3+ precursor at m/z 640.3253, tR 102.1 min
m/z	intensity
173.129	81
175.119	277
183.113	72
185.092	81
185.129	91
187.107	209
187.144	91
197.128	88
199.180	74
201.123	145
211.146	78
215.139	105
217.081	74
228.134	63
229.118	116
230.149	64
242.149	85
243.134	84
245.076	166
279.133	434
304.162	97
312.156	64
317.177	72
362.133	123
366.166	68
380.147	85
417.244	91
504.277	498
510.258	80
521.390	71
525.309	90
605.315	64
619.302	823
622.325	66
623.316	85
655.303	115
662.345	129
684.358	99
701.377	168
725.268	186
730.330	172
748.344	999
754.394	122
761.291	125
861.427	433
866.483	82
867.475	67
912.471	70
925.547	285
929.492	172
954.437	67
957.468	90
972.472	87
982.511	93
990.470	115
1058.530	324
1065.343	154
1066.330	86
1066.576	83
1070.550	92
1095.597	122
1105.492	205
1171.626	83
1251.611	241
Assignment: TKLEQTLDELEDSLER (prob. 99%)
Mods: none
Monoisotopic mass: 1917.9531 Da
Precursor mass error: +0.5 ppm
Bonds covered: 11 of 15
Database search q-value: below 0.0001
Protein: Myosin tail domain-containing protein (g.42324, A0A1B6GK22)
Protein positions: 106-121
Observed mass: 1917.954 Da
Stretches of unproven order: T1-K2, L3-T6
Peak annotations:
173.129	81	internal SL-CO
175.119	277	y1
183.113	72	internal SL-H2O
185.092	81	none
185.129	91	none
187.107	209	none
187.144	91	internal TL-CO
197.128	88	internal TL-H2O
199.180	74	none
201.123	145	internal SL
211.146	78	none
215.139	105	internal TL
217.081	74	internal DE-CO
228.134	63	none
229.118	116	internal LD
230.149	64	b2
242.149	85	none
243.134	84	internal LE
245.076	166	internal DE
279.133	434	none
304.162	97	y2
312.156	64	none
317.177	72	none
362.133	123	none
366.166	68	y6-NH3++
380.147	85	none
417.244	91	y3
504.277	498	y4
510.258	80	none
521.390	71	none
525.309	90	none
605.315	64	none
619.302	823	y5
622.325	66	none
623.316	85	none
655.303	115	none
662.345	129	none
684.358	99	b6-NH3
701.377	168	b6
725.268	186	none
730.330	172	y6-H2O
748.344	999	y6
754.394	122	none
761.291	125	none
861.427	433	y7
866.483	82	none
867.475	67	none
912.471	70	b8-NH3
925.547	285	none
929.492	172	b8
954.437	67	none
957.468	90	none
972.472	87	y8-H2O
982.511	93	none
990.470	115	y8
1058.530	324	b9
1065.343	154	none
1066.330	86	none
1066.576	83	none
1070.550	92	none
1095.597	122	none
1105.492	205	y9
1171.626	83	b10
1251.611	241	none

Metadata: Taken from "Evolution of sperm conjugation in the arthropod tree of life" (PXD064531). Sample conditions: organism: Cuerna striata; material: spermatostyles (pooled from several males); extract: SDS-PAGE gel slice, in-gel tryptic digest; fraction: gel slice 2. Digest: trypsin. Acquired on Orbitrap Fusion Lumos.